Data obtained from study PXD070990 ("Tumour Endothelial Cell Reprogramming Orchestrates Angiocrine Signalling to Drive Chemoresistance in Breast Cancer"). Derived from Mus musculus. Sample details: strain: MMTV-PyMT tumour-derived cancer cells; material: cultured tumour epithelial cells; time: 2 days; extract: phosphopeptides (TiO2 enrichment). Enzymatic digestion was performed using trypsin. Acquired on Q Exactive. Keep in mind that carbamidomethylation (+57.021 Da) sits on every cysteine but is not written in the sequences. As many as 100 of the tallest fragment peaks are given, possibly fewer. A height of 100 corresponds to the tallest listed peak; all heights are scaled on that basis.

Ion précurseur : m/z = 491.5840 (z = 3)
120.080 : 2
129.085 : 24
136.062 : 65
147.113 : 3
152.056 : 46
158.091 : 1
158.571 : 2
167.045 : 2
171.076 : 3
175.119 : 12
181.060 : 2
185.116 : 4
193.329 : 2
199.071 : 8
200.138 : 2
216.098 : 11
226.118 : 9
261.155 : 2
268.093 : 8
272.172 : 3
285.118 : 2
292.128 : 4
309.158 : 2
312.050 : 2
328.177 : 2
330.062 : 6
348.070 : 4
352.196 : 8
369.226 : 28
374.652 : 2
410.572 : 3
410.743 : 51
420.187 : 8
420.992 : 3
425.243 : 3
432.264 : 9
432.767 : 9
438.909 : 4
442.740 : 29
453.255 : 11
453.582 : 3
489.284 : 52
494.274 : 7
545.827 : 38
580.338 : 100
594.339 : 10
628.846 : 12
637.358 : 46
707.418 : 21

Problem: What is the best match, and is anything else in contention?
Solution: TNS(+79.97)LNRPGALPPR (firm, 99%)

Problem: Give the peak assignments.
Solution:
y1-NH3 158.091
y1 175.119
y3(2+) 185.116
b2-NH3 199.071
b2 216.098
PGA internal 226.118
y2 272.172
b3-H3PO4 285.118
y3-NH3 352.196
y3 369.226
y8(2+) 432.264
y8(2+) isotope 432.767
y9(2+) 489.284
y10(2+) 545.827
y11-H3PO4(2+) 580.338
y12-H3PO4(2+) 637.358
y7 707.418

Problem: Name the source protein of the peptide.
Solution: SH3 domain-containing kinase-binding protein 1 (Sh3kbp1, Q8R550), residues 452 to 464.

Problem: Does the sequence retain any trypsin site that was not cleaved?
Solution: Zero missed sites.